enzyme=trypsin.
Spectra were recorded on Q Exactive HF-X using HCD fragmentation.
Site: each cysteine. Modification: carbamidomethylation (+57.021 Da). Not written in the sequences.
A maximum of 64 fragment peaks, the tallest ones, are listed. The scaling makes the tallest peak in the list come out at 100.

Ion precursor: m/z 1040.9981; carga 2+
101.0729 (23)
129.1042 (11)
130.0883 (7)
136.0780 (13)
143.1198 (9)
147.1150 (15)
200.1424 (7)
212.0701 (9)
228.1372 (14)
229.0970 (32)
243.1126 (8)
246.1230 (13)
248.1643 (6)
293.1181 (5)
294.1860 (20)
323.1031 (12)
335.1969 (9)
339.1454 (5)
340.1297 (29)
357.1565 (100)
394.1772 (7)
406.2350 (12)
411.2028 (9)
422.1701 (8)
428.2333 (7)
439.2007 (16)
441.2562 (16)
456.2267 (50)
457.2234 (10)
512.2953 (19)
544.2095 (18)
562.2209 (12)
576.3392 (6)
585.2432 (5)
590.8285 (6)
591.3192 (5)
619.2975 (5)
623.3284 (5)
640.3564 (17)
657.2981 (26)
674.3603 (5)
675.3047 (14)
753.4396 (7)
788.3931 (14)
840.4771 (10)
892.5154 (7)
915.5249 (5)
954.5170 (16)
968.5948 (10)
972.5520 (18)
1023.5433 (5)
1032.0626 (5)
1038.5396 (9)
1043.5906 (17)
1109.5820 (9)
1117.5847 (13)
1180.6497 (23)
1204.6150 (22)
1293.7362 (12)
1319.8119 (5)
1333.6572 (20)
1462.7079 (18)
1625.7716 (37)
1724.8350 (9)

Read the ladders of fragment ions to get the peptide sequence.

Precursor: m/z 1040.9981; charge: 2+; neutral mass: 2079.982 Da.

y ladder from the C-terminus, baseline water + proton = 19.018:
y1 147.1150: +128.0972 = K
y2 294.1860: +147.0710 = F
y3 441.2562: +147.0702 = F
y4 512.2953: +71.0391 = A
y5 640.3564: +128.0611 = Q
y6 753.4396: +113.0832 = L/I
y7 840.4771: +87.0375 = S
y8 954.5170: +114.0399 = N
y9 1117.5847: +163.0677 = Y
y10 1204.6150: +87.0303 = S
y11 1333.6572: +129.0422 = E
y12 1462.7079: +129.0507 = E
y13 1625.7716: +163.0637 = Y
y14 1724.8350: +99.0634 = V
The last y ion falls 356.15 short of MH+, which corresponds to a gap, not read here

b ladder, read from the N-terminal end, beginning with a proton (1.007):
b2 229.0970: +228.0897 = a gap, perhaps M + P, or N + N
b3 357.1565: +128.0595 = Q
b4 456.2267: +99.0702 = V
b5 619.2975: +163.0708 = Y

Putting the steps together: [228.0897 Da]QVYEESYNSLQAFFK. This is not a full sequence. Leu and Ile weigh the same, so both are written L.

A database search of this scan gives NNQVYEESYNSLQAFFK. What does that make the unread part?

228.0897: NN, 228.086 by calculation
Its calculated mass is 2079.954 Da, and the precursor gives 2079.982.

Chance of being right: 0.99
Fragment annotation:
m/z 101.0729: immonium Q
m/z 129.1042: y1-H2O
m/z 130.0883: y1-NH3
m/z 136.0780: immonium Y
m/z 147.1150: y1
m/z 200.1424: internal-QV-CO
m/z 212.0701: b2-NH3
m/z 228.1372: internal-QV
m/z 229.0970: b2
m/z 243.1126: internal-NQ
m/z 293.1181: internal-YE
m/z 294.1860: y2
m/z 339.1454: b3-H2O
m/z 340.1297: b3-NH3
m/z 357.1565: b3
m/z 428.2333: a4
m/z 439.2007: b4-NH3
m/z 441.2562: y3
m/z 456.2267: b4
m/z 512.2953: y4
m/z 619.2975: b5
m/z 623.3284: y5-NH3
m/z 640.3564: y5
m/z 753.4396: y6
m/z 840.4771: y7
m/z 954.5170: y8
m/z 1117.5847: y9
m/z 1204.6150: y10
m/z 1333.6572: y11
m/z 1462.7079: y12
m/z 1625.7716: y13
m/z 1724.8350: y14